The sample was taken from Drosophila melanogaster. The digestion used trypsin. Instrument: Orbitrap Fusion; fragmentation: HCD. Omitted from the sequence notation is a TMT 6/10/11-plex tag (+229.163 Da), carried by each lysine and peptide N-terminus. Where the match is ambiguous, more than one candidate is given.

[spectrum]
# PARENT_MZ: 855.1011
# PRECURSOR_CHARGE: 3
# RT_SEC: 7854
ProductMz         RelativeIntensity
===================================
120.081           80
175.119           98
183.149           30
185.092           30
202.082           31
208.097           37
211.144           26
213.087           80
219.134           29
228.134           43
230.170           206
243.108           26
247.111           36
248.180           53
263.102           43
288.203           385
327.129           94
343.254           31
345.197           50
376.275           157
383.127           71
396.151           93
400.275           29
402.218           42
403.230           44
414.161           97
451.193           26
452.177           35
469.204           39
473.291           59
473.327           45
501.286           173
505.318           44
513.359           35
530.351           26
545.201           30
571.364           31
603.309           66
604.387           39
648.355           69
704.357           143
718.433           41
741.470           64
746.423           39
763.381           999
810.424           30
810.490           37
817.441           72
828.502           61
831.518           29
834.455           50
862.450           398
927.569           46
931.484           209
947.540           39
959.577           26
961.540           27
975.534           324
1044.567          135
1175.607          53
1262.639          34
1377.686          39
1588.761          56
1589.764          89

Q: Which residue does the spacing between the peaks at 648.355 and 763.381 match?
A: A residue mass of 115.027, that of aspartate (D), matches the observed gap of 115.026.

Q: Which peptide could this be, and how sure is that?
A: DGVFDVLPDNSMINLTAEDLR (99%)

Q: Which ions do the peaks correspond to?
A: F immonium 120.081 | y1 175.119 | internal LP-CO 183.149 | internal PD-CO 185.092 | internal NS 202.082 | internal LP 211.144 | internal PD 213.087 | internal IN 228.134 | tag ion 230.170 | internal FD 263.102 | y2 288.203 | internal PDN 327.129 | b1 345.197 | b2 402.218 | y3 403.230 | internal PDNS 414.161 | a3 473.291 | b3 501.286 | internal PDNSM 545.201 | y5 603.309 | b4 648.355 | y6 704.357 | b5 763.381 | y7 817.441 | a6 834.455 | b6 862.450 | y8 931.484 | a7 947.540 | b7 975.534 | y9 1044.567 | y10 1175.607 | y11 1262.639 | y14 1588.761 | y14 13C 1589.764

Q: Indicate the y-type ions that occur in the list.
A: y1, y2, y3, y5, y6, y7, y8, y9, y10, y11 and y14.